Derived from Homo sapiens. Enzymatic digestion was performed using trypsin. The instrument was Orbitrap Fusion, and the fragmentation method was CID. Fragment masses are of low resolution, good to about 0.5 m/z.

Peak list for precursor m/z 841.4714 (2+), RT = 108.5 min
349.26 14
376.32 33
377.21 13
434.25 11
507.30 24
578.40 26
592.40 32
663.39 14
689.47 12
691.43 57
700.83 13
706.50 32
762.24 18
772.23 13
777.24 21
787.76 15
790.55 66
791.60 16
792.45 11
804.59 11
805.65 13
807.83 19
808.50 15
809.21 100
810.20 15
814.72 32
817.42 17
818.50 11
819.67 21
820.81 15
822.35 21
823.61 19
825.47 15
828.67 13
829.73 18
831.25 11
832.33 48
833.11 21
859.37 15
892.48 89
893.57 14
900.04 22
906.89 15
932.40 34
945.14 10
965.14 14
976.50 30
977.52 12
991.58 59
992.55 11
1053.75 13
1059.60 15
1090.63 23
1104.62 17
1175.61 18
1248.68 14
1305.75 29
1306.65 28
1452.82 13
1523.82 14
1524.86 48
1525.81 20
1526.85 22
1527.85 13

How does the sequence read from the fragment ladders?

The neutral mass of the precursor (m/z 841.4714, 2+) is 1680.928 Da.

y series, read from the C-terminus, beginning at water plus a proton (19.018):
y1 376.32: +357.30 = K(+229.16)
y2 507.30: +130.98 = M
y3 578.40: +71.10 = A
y4 706.50: +128.10 = Q
y(n) 892.48: +185.98 = a gap (could be W, or A + D, or E + G, or S + V, in either order)
y(n) 991.58: +99.10 = V
y(n) 1090.63: +99.05 = V
y(n) 1248.68: +158.05 = a gap (could be A + S, or G + T, in either order)
y(n) 1305.75: +57.07 = G
Step from the last y ion to MH+: 376.19 = F with the terminal +229.16

b series, N-terminal residue first, counted from a proton (1.007):
b2 434.25: +433.24 = a gap (could be F + G, or G + M(+15.99), after taking off the terminal +229.16, in either order)
b4 592.40: +158.15 = a gap (could be A + S, or G + T, in either order)
b5 691.43: +99.03 = V
b6 790.55: +99.12 = V
b(n) 976.50: +185.95 = a gap (could be W, or A + D, or E + G, or S + V, in either order)
b(n) 1104.62: +128.12 = Q
b(n) 1175.61: +70.99 = A
Subtract the last b ion from the whole peptide (MH+, less water): 488.31 = a gap (could be K(+229.16) + M, in either order)

That gives [TMT6plex]-FG[158.15 Da]VV[185.95 Da]QAMK[TMT6plex]; these steps do not settle the rest.

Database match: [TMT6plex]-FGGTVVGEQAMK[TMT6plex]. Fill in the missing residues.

- GT: calculated 158.069, observed 158.15
- GE: calculated 186.064, observed 185.95
Calculated mass 1680.927 Da; observed 1680.928 Da.

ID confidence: near certain
Matched peaks: 376.32 y(1), 507.30 y(2), 578.40 y(3), 706.50 y(4), 892.48 y(6), 991.58 y(7), 1090.63 y(8), 1248.68 y(10), 1305.75 y(11), 434.25 b(2), 592.40 b(4), 691.43 b(5), 790.55 b(6), 976.50 b(8), 1104.62 b(9), 1175.61 b(10), 689.47 y(4)-17, 349.26 a(1), 663.39 a(5), 832.33 prec-18^2+, 791.60 b(6) isotope, 893.57 y(6) isotope, 977.52 b(8) isotope, 992.55 y(7) isotope